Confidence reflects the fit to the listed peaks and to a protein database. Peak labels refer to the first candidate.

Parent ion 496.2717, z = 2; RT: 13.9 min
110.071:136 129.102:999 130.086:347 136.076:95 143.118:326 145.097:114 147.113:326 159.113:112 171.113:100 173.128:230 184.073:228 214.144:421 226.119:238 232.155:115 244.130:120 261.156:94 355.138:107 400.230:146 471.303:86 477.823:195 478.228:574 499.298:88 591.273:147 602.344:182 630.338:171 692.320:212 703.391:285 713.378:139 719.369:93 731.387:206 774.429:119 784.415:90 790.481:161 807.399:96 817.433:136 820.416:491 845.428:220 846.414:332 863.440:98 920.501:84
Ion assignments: y1 +K (147.113), y2 +N (261.156), y8 (920.501), b3 +ATA (244.130), b4 +R (400.230), b5 +V (499.298), b6 +M (630.338), b7 +T (731.387), b8 +N (845.428), y1-H2O (129.102), y1-NH3 (130.086), b3-H2O (226.119), b7-H2O (713.378), a2 (145.097), a5 (471.303), a6 (602.344), a7 (703.391), a8 (817.433)
Top hit: ATARVMTNK, confident, 99%
Molecular formula: C40H74N14O13S | Calculated monoisotopic mass: 990.5280 Da | Precursor mass error: +0.8 ppm | Matched intensity: 47% | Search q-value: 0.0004 | Observed mass: 990.529 Da

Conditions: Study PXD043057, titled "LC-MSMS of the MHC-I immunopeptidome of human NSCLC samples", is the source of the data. The sample was sourced from Homo sapiens. Experimental condition: material: lung tumor tissue; clinical group: non-small cell lung carcinoma; extract: MHC class I immunoprecipitation (W6/32), eluted peptides. The spectra come from peptides that were not subjected to protease digestion. Instrument for these spectra: orbitrap.